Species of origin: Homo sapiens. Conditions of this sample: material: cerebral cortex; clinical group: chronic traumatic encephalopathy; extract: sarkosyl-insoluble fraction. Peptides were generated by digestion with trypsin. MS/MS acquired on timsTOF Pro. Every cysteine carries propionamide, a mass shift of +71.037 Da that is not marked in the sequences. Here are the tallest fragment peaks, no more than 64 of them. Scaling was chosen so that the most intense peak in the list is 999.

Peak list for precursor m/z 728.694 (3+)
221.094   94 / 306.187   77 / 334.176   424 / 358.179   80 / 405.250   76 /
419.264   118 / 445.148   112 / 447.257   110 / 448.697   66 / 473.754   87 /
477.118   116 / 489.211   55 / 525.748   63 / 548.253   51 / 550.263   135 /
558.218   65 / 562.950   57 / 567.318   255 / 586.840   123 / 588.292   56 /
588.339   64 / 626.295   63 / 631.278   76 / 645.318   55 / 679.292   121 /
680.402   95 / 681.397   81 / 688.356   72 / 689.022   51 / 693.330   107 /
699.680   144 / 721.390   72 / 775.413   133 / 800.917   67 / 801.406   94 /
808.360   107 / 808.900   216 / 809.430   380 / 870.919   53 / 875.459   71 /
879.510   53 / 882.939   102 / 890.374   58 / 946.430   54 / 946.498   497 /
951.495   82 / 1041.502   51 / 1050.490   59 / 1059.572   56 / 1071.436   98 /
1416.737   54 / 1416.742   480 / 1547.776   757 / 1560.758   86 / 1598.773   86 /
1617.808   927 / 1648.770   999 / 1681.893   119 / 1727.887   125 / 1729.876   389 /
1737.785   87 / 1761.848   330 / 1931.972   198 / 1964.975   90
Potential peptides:
- YGIICM(ox)EDLIHEIYTVGK (prob. 0.99)
Theoretical neutral mass: 2183.0643 Da
Share of listed intensity explained: 24%
Bonds covered: 10 of 17
Source protein: Large ribosomal subunit protein uL30 (RPL7, P18124)
Neutral mass: 2183.060 Da
Residues whose order the peaks leave open: Y1-G2, C5-M6, E7-D8, Y14-K18
Annotated peaks:
m/z 221.094: b2
m/z 334.176: b3
m/z 419.264: a4
m/z 447.257: b4
m/z 473.754: y8++
m/z 548.253: IICM(ox) internal
m/z 567.318: y5
m/z 586.840: y10++
m/z 680.402: y6
m/z 809.430: y7
m/z 946.498: y8
m/z 1059.572: y9
m/z 1416.737: y12
m/z 1737.785: y14